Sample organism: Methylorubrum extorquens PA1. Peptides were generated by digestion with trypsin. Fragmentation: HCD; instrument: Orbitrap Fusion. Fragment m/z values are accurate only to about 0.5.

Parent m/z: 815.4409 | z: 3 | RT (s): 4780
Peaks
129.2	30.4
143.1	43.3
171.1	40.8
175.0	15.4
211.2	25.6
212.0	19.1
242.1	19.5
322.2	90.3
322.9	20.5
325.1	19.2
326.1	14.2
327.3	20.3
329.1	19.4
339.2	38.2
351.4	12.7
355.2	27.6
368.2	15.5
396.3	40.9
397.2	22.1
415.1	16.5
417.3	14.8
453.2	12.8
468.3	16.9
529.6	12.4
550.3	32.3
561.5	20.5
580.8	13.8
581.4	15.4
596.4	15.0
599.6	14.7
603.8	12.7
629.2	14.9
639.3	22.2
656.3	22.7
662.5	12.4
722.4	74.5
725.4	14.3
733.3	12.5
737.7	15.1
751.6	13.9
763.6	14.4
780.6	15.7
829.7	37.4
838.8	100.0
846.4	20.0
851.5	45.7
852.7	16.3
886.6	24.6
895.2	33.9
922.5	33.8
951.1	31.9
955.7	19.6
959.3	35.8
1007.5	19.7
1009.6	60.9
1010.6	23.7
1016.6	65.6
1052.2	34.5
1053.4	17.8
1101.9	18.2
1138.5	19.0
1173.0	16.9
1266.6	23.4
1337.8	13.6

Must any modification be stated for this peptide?
Nope.

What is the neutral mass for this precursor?
Neutral mass: 2443.301 Da; formula: (m/z − 1.00728) × 3.

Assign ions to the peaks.
175.0 y1, 322.2 y2, 550.3 y4, 722.4 y6, 851.5 y7, 922.5 y8, 1009.6 y9, 1266.6 y12, 733.3 y14^2, 838.8 y16^2, 895.2 y17^2, 959.3 y18^2, 171.1 b2, 242.1 b3, 656.3 b7, 396.3 b5-H2O, 143.1 a2, 852.7 y7+i, 1010.6 y9+i

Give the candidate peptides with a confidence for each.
{"AVATALEIPLKAGTVSAEGDLDFR": 0.99}